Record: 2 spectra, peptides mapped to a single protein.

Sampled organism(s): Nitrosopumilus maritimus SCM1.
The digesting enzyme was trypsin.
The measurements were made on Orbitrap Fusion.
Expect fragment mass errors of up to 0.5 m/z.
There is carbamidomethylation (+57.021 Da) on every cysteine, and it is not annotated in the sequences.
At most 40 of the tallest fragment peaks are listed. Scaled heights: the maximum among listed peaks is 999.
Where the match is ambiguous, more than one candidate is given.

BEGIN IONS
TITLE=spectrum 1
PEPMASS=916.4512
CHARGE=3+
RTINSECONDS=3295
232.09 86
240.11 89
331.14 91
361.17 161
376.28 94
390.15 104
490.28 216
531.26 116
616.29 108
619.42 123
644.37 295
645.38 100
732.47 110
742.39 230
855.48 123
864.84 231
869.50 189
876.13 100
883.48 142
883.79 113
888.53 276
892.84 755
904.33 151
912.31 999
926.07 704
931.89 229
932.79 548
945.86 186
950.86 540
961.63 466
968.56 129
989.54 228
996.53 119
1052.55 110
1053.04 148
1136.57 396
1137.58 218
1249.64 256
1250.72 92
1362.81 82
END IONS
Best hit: CAELGLPAAIGCGDILFEQLENTQK (confident, 99%)
Assignments:
m/z 232.09: b2
m/z 361.17: b3
m/z 376.28: y3
m/z 490.28: y4
m/z 531.26: b5
m/z 619.42: y5
m/z 644.37: b6
m/z 645.38: b6 isotope
m/z 732.47: y6
m/z 855.48: a9
m/z 883.48: b9
m/z 932.79: y16++
m/z 968.56: y17++ or a10
m/z 989.54: y8
m/z 996.53: b10
m/z 1052.55: y19++
m/z 1136.57: y9
m/z 1249.64: y10
m/z 1250.72: y10 isotope
m/z 1362.81: y11

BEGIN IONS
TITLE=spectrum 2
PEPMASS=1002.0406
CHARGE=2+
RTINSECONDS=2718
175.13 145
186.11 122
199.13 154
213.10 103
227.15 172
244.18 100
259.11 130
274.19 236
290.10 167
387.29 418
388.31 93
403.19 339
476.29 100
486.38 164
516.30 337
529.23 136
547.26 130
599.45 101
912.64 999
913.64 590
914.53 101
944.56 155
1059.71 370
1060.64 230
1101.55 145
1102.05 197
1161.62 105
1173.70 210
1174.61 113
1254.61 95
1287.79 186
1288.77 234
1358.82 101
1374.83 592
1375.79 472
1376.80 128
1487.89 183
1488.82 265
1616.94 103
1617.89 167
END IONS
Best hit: ILCELSNNFPSELVIVR (confident, 99%)
Assignments:
m/z 175.13: y1
m/z 199.13: a2
m/z 227.15: b2
m/z 274.19: y2
m/z 387.29: y3 or b3
m/z 486.38: y4
m/z 516.30: b4
m/z 599.45: y5
m/z 912.64: y8
m/z 913.64: y8 isotope
m/z 944.56: b8
m/z 1059.71: y9
m/z 1060.64: y9 isotope
m/z 1173.70: y10
m/z 1174.61: y10 isotope
m/z 1287.79: y11
m/z 1374.83: y12
m/z 1375.79: y12 isotope
m/z 1487.89: y13
m/z 1616.94: y14

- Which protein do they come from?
  PEP-utilising enzyme mobile domain-containing protein (Nmar_0660, A9A3C7).

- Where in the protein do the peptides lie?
  ILCELSNNFPSELVIVR (51-67), CAELGLPAAIGCGDILFEQLENTQK (756-780).

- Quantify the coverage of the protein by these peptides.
  5% of the protein: 42 of 815 residues.